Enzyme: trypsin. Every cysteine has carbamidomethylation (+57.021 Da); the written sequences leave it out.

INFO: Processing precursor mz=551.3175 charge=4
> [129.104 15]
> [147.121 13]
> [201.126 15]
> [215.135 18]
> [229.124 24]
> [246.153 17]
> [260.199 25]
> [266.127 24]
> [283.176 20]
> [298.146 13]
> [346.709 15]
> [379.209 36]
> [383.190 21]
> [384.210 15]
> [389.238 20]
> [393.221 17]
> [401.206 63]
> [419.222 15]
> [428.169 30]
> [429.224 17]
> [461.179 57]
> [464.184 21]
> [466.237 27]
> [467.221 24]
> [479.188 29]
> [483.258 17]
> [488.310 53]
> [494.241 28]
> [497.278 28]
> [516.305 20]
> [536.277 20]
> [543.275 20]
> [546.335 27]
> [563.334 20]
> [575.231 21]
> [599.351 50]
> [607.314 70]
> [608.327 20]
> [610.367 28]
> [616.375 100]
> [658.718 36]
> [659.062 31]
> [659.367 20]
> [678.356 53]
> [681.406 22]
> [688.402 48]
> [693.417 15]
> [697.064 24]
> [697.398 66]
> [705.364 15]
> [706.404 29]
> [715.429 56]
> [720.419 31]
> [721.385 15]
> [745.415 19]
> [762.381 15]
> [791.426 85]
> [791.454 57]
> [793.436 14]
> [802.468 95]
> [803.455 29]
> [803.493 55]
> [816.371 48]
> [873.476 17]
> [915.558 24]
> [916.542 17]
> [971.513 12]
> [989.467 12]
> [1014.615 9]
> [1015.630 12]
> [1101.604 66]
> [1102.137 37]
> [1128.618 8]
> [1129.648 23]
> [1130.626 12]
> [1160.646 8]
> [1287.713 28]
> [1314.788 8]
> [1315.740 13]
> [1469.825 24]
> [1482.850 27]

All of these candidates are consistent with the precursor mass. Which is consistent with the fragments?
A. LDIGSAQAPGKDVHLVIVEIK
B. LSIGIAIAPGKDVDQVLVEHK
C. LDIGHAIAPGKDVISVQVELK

The answer is C. Count the b and y ions that match: 5 for A, 2 for B and 18 for C.

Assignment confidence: 0.99
Peak labels:
616.375,y5
802.468,y7
607.314,b6
697.398,y13-H2O 2+
791.454,b8
715.429,y6
488.310,y4
599.351,y5-NH3
379.209,internal IGHA
658.718,y19 3+
706.404,y13 2+
1287.713,b13
1482.850,y14
260.199,y2
266.127,internal GHA
1469.825,b15-H2O
915.558,y8
697.064,y20 3+
1129.648,y10
536.277,b5
389.238,y3
283.176,internal PGK
393.221,y7-NH3 2+
129.104,y1-H2O
201.126,a2
1014.615,y9
1314.788,y12